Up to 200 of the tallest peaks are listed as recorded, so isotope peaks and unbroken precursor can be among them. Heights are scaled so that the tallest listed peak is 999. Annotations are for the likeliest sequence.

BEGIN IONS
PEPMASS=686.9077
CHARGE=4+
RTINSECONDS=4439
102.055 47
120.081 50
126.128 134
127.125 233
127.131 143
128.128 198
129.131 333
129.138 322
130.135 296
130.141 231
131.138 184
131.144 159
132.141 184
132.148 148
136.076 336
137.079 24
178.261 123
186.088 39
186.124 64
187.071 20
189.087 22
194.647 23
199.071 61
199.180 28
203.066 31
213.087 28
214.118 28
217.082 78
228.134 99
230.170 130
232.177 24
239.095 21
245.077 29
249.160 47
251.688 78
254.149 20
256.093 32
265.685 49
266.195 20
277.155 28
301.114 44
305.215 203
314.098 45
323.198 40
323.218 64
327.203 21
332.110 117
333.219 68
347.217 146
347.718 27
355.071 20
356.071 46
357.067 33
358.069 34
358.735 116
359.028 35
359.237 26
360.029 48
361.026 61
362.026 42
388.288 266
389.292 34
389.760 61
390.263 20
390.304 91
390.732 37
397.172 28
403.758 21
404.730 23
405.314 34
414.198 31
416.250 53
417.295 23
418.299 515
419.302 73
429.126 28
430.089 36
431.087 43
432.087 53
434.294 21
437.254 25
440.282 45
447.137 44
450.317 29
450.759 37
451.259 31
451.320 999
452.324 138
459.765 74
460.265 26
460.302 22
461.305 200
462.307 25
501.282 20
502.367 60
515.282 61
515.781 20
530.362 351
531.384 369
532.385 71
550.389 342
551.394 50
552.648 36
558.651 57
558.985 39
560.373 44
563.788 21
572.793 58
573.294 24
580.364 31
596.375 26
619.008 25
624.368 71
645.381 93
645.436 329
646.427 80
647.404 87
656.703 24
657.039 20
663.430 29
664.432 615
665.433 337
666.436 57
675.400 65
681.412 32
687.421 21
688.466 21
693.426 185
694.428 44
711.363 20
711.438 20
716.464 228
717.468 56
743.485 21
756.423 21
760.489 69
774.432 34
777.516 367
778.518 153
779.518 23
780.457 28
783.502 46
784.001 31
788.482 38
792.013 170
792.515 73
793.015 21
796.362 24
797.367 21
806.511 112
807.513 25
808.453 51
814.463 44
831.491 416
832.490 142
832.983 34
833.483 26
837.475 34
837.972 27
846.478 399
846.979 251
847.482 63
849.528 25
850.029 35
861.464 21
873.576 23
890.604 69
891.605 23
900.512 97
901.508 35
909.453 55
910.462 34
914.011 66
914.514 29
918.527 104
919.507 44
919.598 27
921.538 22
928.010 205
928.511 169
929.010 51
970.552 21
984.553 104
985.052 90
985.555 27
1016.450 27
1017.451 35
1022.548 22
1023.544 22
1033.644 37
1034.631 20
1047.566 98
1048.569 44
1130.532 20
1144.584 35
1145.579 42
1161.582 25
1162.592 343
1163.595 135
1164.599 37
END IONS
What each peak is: y1 +K[TMTpro] (451.32), y2 +V (550.39), y3 +N (664.43), y4 +I (777.52), y5 +I (890.60), y7++ +K[TMTpro]Y (743.49), y8++ +P (792.01), y9++ +D (849.53), b1 +[TMTpro]-I (418.30), b2 +I (531.38), b4 +NA (716.46), b5 +D (831.49), b6 +S (918.53), b7 +E (1047.57), b8 +D (1162.59), b10++ +PK[TMTpro] (846.48), b11++ +Y (928.01), b12++ +I (984.55), y1-NH3 (434.29), y3-NH3 (647.40), y4-NH3 (760.49), y5-NH3 (873.58), y8-NH3++ (783.50), b5-NH3 (814.46), b6-H2O (900.51), b8-H2O (1144.58), b10-H2O++ (837.48), a1 (390.30), a4 (688.47), internal-NA (186.09), internal-NV-CO (186.12), internal-AD (187.07), internal-SE-CO (189.09), internal-SE-H2O (199.07), internal-DS (203.07), internal-DP (213.09), internal-NV (214.12), internal-SE (217.08), internal-IN (228.13), internal-ED (245.08), internal-YI-CO (249.16), internal-YI (277.16), internal-NAD (301.11), internal-DSE-H2O (314.10), internal-INV (327.20), internal-DSE (332.11), internal-INAD (414.20), internal-DSED (447.14), internal-PK[TMTpro]-CO (502.37), internal-PK[TMTpro] (530.36), internal-K[TMTpro]Y (596.38), internal-PK[TMTpro]Y (693.43), internal-EDPK[TMTpro] (774.43), internal-PK[TMTpro]YI (806.51), internal-DPK[TMTpro]Y (808.45), internal-PK[TMTpro]YII (919.60), internal-PK[TMTpro]YIIN (1033.64), Imm-E (102.06), Imm-Y (136.08), tag ion (305.22), reporter ion (126.13), reporter ion (127.13), reporter ion (127.13), reporter ion (128.13), reporter ion (129.13), reporter ion (129.14), reporter ion (130.14), reporter ion (130.14), reporter ion (131.14), reporter ion (131.14), reporter ion (132.14), reporter ion (132.15), Imm-Y isotope (137.08), b1 isotope (419.30), y1 isotope (452.32), b2 isotope (532.39), y2 isotope (551.39), y3 isotope (665.43), y3 2nd isotope (666.44), internal-PK[TMTpro]Y isotope (694.43), b4 isotope (717.47), y4 isotope (778.52), y4 2nd isotope (779.52), y8-NH3++ isotope (784.00), y8++ isotope (792.52), y8++ 2nd isotope (793.02), internal-PK[TMTpro]YI isotope (807.51), b5 isotope (832.49), b10-H2O++ isotope (837.97), b10++ isotope (846.98), b10++ 2nd isotope (847.48), y9++ isotope (850.03), y5 isotope (891.61), b6-H2O isotope (901.51), b11++ isotope (928.51), b11++ 2nd isotope (929.01), b12++ isotope (985.05), b12++ 2nd isotope (985.56), b7 isotope (1048.57), b8-H2O isotope (1145.58), b8 isotope (1163.60), b8 2nd isotope (1164.60)
Peptide call: [TMTpro]-IINADSEDPK[TMTpro]YIINVK[TMTpro], near certain, 99%
Mods: a TMTpro tag on the N-terminus, a TMTpro tag on K10 and a TMTpro tag on K16
Formula: C106[13C]21H209N23[15N]6O36
Monoisotopic mass: 2743.5942 Da
Precursor error: +2.7 ppm
Matched intensity: 74%
Cleavages seen: 14 of 15
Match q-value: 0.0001
Protein: 26S proteasome regulatory subunit 7 (Psmc2, P46471)
Species: Mus musculus
Precursor neutral mass: 2743.602 Da
Stretches of unproven order: N3-A4

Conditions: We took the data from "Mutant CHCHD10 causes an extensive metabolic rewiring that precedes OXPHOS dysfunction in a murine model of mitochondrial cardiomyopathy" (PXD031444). This sample is of Mus musculus origin. Experimental condition: material: heart. Digestion enzyme: trypsin. Tandem mass spectra were obtained on Orbitrap Fusion Lumos by means of HCD fragmentation.